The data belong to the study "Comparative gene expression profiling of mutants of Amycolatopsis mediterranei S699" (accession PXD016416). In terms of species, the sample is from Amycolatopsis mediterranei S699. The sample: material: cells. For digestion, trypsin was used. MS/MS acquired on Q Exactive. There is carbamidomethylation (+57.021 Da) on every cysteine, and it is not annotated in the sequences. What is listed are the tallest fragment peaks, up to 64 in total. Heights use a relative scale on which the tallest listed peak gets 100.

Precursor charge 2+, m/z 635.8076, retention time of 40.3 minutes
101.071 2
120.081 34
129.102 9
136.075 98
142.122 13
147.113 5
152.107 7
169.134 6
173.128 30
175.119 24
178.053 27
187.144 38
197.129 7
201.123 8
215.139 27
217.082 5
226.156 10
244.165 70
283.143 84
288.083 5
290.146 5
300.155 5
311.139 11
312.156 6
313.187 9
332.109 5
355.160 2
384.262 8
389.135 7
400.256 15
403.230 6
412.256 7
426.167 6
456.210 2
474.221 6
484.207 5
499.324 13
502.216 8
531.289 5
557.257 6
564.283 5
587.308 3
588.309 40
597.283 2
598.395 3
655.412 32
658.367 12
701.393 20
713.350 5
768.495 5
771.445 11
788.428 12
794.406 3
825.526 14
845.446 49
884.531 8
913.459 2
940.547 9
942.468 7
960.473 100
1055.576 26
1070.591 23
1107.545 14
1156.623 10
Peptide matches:
#1 YFDGSLGQIDR, 0.99
Mass error: +1.3 ppm
Share of listed intensity explained: 53%
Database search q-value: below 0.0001
Protein match: Ribonucleoside-diphosphate reductase (RAM_14635, A0A9R0U8C9)
Protein positions: 813-823
Organism: Amycolatopsis mediterranei
Neutral mass: 1269.601 Da
Identified fragments:
175.119: y1
290.146: y2
403.230: y3
531.289: y4
588.309: y5
701.393: y6
788.428: y7
845.446: y8
960.473: y9
1107.545: y10
311.139: b2
426.167: b3
942.468: y9-H2O
283.143: a2
173.128: internal SL-CO
201.123: internal SL
412.256: internal LGQI
101.071: imm. Q
120.081: imm. F
136.075: imm. Y
Probably mixed in: LTDDGIGVVGVPK [z=2] - y1 147.113, b2 215.139, y2 244.165, y4 400.256, y5 499.324, b5 502.216, y6 598.395, y7 655.412, y8 768.495, y10 940.547, y11 1055.576, y12 1156.623